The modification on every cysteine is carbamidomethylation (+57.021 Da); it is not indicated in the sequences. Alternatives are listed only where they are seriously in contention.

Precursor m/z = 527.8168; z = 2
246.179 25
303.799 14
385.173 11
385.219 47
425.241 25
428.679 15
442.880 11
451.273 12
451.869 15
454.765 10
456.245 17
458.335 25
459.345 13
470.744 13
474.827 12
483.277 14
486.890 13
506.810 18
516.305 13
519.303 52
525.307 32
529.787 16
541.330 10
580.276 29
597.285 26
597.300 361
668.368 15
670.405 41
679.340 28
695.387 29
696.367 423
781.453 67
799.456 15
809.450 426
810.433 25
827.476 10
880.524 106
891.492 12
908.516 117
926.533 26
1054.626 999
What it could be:
1) RVEPDVLVK (confidence 99%)
PTMs: none | Theoretical neutral mass: 1053.6182 Da | Mass error: +0.8 ppm | From protein: DNA polymerase III subunit gamma/tau (dnaX, A0A0H3C6E2) | Location: 234-242
Fragment matches: 246.179 is y(2), 458.335 is y(4), 670.405 is y(6), 799.456 is y(7), 385.219 is b(3), 597.300 is b(5), 696.367 is b(6), 809.450 is b(7), 908.516 is b(8), 454.765 is b(8)++, 781.453 is y(7)-H2O, 880.524 is y(8)-H2O, 580.276 is b(5)-NH3, 679.340 is b(6)-NH3, 891.492 is b(8)-NH3, 668.368 is a(6), 519.303 is parent-NH3++, 1054.626 is parent, 425.241 is int PDVL

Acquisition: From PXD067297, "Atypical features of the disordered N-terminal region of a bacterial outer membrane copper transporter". Sample: Caulobacter vibrioides NA1000. Sample details: strain: NA1000; medium: PYE. The digestion used trypsin. Acquisition instrument: timsTOF Pro.